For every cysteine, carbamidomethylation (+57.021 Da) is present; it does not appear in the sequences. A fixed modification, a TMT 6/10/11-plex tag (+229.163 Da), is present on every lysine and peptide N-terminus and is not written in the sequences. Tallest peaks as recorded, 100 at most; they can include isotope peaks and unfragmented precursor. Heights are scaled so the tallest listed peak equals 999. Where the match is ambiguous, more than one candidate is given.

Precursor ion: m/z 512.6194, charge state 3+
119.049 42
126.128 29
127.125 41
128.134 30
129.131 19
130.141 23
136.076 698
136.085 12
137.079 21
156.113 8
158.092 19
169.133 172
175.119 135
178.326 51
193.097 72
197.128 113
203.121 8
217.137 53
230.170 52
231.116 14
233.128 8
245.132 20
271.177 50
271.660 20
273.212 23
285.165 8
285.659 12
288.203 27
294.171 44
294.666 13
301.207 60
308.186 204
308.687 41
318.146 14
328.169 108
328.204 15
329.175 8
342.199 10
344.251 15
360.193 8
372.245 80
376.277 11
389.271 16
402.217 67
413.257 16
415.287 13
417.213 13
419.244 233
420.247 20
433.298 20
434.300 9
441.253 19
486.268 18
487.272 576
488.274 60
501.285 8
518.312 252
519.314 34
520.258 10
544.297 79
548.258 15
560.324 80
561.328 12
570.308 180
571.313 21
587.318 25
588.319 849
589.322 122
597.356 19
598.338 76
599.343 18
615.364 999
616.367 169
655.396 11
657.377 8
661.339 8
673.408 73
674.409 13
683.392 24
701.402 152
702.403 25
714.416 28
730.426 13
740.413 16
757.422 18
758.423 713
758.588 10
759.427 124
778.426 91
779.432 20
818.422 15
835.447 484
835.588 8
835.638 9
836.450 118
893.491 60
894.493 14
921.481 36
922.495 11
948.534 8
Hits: {"AADTIGYPVMIR": 0.99}
PTMs: only the fixed ones
Mass error: -1.1 ppm
Bonds covered: 11 of 11
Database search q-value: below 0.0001
Protein match: Carbamoyl-phosphate synthase [ammonia], mitochondrial (CPS1, P31327)
Residues: 576-587
Stretches of unproven order: none
Peak labels:
tag reporter	126.128
tag reporter	127.125
tag reporter	128.134
tag reporter	129.131
tag reporter	130.141
imm(Y)	136.076
imm(Y) M+1	137.079
y1-NH3	158.092
int(PV-CO)	169.133
y1	175.119
int(PV)	197.128
int(VM-CO)	203.121
int(MI-CO)	217.137
tag ion	230.170
int(VM)	231.116
int(MI)	245.132
y2-NH3	271.177
a1	273.212
y2	288.203
b1	301.207
y5^2	308.186
y5^2 M+1	308.687
int(GYP)	318.146
int(PVM)	328.169
int(PVM) M+1	329.175
a2	344.251
int(YPV)	360.193
b2	372.245
y3-NH3	402.217
int(GYPV)	417.213
y3	419.244
y3 M+1	420.247
int(PVMI)	441.253
b3	487.272
b3 M+1	488.274
y4-NH3	501.285
y4	518.312
y4 M+1	519.314
a4	560.324
a4 M+1	561.328
b4-H2O	570.308
b4-H2O M+1	571.313
b4	588.319
b4 M+1	589.322
y5-NH3	598.338
y5-NH3 M+1	599.343
y5	615.364
y5 M+1	616.367
a5	673.408
a5 M+1	674.409
b5-H2O	683.392
b5	701.402
b5 M+1	702.403
a6	730.426
b6-H2O	740.413
b6	758.423
b6 M+1	759.427
y6	778.426
y6 M+1	779.432
y7-NH3	818.422
y7	835.447
y7 M+1	836.450
a7	893.491
a7 M+1	894.493
b7	921.481
y8	948.534

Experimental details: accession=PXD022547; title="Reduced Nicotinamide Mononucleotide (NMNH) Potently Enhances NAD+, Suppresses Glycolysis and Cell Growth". Sample from Homo sapiens. Experimental condition: material: cultured cells. The digesting enzyme was trypsin. The instrument in this experiment was Orbitrap Fusion Lumos; ions were fragmented by HCD.